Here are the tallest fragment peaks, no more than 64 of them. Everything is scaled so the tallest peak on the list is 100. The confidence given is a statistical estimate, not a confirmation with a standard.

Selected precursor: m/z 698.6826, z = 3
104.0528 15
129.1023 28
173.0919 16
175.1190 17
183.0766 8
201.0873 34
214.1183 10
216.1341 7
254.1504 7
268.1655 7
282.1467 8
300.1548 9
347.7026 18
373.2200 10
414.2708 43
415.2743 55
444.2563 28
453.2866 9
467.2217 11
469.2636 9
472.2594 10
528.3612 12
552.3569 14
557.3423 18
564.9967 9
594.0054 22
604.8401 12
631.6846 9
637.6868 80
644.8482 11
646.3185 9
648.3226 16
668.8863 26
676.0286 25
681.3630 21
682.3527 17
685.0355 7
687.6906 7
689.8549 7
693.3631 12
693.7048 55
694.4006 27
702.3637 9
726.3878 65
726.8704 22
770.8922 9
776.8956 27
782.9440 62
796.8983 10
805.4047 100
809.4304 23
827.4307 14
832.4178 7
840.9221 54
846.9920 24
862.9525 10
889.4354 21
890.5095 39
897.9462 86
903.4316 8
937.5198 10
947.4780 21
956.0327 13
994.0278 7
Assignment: EAVNAGTGVYMLHGRHPER, 90%
Modifications: none | Formula: C89H140N30O27S | Calculated monoisotopic mass: 2093.0225 Da | Share of listed intensity explained: 33% | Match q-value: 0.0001
Fragment annotation:
  104.0528 M immonium
  173.0919 a2
  175.1190 y1
  183.0766 b2-H2O
  201.0873 b2
  282.1467 b3-H2O
  300.1548 b3
  467.2217 b5-H2O
  648.3226 y10^2+
  776.8956 y13^2+
  796.8983 y14-NH3^2+
  805.4047 y14^2+
  832.4178 y15-NH3^2+
  840.9221 y15^2+
  889.4354 y16-NH3^2+
  897.9462 y16^2+
  947.4780 y17^2+

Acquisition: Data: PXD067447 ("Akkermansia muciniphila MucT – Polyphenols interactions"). Species of origin: Akkermansia muciniphila ATCC BAA-835. The sample: strain: MucT (ATCC BAA-835); material: cells; medium: basal medium; treatment: vehicle control; time: 12 h. Protease used: trypsin. Data were collected with HCD fragmentation on Orbitrap Exploris 480.